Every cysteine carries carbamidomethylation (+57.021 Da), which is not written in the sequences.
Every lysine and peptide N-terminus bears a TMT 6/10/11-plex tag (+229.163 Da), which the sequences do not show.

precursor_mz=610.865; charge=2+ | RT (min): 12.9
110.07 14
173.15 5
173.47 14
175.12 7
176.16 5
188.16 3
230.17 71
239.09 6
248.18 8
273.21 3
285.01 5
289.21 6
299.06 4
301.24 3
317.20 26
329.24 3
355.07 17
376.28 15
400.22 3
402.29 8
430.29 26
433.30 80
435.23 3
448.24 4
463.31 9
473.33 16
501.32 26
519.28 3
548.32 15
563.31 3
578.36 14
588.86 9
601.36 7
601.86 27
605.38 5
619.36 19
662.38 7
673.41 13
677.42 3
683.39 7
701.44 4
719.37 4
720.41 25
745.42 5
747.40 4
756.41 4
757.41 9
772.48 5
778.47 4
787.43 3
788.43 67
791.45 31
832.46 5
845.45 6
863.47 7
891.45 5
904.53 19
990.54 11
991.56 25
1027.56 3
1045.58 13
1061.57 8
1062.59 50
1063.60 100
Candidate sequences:
1) SLATADGK [99%]
Elemental formula: C47[13C]8H95N11[15N]2O17
Explained intensity: 53%
Bond coverage: 7 of 7
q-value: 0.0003
Species: Chaetomium thermophilum
Fragment annotation: {"376.28": "y1+", "433.30": "y2+", "548.32": "y3+", "619.36": "y4+", "720.41": "y5+", "791.45": "y6+", "904.53": "y7+", "317.20": "b1+", "430.29": "b2+", "501.32": "b3+", "673.41": "b5+", "788.43": "b6+", "845.45": "b7+", "289.21": "a1+", "402.29": "a2+", "473.33": "a3+", "601.86": "p-H2O++", "230.17": "tag ion"}

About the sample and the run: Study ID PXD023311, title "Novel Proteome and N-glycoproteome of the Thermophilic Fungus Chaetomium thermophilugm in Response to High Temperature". The sample is from Thermochaetoides thermophila. Experimental condition: strain: CGMCC 3.17990; material: mycelium; medium: CCM medium; time: 3 days growth; temperature: 30, 50 and 55 °C mixed in one TMT set; fraction: 1. Protease used: trypsin. Fragmentation by HCD; spectra measured on Q Exactive Plus.